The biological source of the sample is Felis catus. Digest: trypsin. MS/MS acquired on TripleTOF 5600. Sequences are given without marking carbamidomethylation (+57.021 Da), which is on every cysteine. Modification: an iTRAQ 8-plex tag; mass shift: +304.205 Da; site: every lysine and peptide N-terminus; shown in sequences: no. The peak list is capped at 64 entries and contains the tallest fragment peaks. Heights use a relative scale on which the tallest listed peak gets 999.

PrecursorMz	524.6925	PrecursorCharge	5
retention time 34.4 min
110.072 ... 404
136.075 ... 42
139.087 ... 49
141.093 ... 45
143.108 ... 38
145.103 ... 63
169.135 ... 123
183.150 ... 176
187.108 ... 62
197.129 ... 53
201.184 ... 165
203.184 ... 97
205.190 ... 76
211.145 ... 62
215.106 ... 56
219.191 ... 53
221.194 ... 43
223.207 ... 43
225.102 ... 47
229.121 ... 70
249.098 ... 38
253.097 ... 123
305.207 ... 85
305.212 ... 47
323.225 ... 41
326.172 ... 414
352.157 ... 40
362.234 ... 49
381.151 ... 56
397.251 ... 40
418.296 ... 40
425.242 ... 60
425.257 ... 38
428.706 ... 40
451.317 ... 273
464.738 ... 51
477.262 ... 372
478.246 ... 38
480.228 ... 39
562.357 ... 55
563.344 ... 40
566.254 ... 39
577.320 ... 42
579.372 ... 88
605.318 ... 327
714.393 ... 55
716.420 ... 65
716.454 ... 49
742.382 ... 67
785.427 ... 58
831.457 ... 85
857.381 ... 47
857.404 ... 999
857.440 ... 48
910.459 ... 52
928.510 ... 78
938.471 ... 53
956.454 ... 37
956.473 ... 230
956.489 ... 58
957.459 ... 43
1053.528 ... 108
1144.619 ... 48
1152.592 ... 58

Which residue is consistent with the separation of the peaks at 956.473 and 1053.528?
The residue matching the gap of 97.055 is proline (P), residue mass 97.053.

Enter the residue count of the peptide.
The peptide has 18 residues.

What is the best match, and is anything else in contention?
GDQHDVPVIPLDVVDHQK - very strong

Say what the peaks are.
451.317 = y(1)+, 579.372 = y(2)+, 831.457 = y(4)+, 1144.619 = y(7)+, 362.234 = b(1)+, 477.262 = b(2)+, 605.318 = b(3)+, 742.382 = b(4)+, 857.404 = b(5)+, 956.473 = b(6)+, 1053.528 = b(7)+, 1152.592 = b(8)+, 562.357 = y(2)-NH3+, 938.471 = b(6)-H2O+, 577.320 = a(3)+, 169.135 = VP-CO internal, 183.150 = IP-CO internal, 197.129 = VP internal, 211.145 = IP internal, 326.172 = PLD internal, 381.151 = DQH internal, 425.242 = PLDV internal, 110.072 = Imm-H, 305.212 = tag ion